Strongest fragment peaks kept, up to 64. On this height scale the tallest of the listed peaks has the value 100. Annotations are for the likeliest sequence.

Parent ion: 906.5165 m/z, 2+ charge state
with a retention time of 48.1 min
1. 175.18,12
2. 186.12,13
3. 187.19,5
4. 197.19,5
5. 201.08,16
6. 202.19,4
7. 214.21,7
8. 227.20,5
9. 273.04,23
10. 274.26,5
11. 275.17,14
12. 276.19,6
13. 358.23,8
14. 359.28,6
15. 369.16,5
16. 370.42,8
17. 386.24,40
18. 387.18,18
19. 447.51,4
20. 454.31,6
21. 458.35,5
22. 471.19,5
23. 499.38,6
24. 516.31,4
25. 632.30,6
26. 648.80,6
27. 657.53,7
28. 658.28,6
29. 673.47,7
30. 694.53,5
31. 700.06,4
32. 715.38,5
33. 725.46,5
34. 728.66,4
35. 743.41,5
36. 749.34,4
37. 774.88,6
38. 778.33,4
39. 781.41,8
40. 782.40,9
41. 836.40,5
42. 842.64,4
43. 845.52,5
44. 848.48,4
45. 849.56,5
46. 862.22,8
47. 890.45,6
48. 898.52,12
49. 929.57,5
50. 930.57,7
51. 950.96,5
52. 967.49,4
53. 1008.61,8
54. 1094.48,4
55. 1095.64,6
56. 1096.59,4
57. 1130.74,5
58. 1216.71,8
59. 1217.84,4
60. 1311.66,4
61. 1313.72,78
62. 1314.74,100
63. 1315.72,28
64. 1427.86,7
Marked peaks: y12 = 1313.72, b4 = 386.24, b2 = 201.08, y1 = 175.18, a4 = 358.23, y11 = 1216.71, y12++ = 657.53, y8 = 929.57, b4-NH3 = 369.16, y7 = 842.64, y11 M+1 = 1217.84, y4 = 516.31
Peptide matches: {"ISGQIPSSISNLVELVR": "99%"}
Elemental formula: C79H138N22O26 | Precursor mass error: +1.8 ppm | Explained intensity: 29% | Cleavages seen: 8 of 16 | Precursor neutral mass: 1811.018 Da | Residues the ladder does not order: I1-S2, G3-Q4, S7-I9, N11-V13, E14-V16

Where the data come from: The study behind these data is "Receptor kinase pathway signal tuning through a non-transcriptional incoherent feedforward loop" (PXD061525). Species: Arabidopsis thaliana. The digestion used trypsin. Run on Orbitrap Fusion. Expect fragment mass errors of up to 0.5 m/z.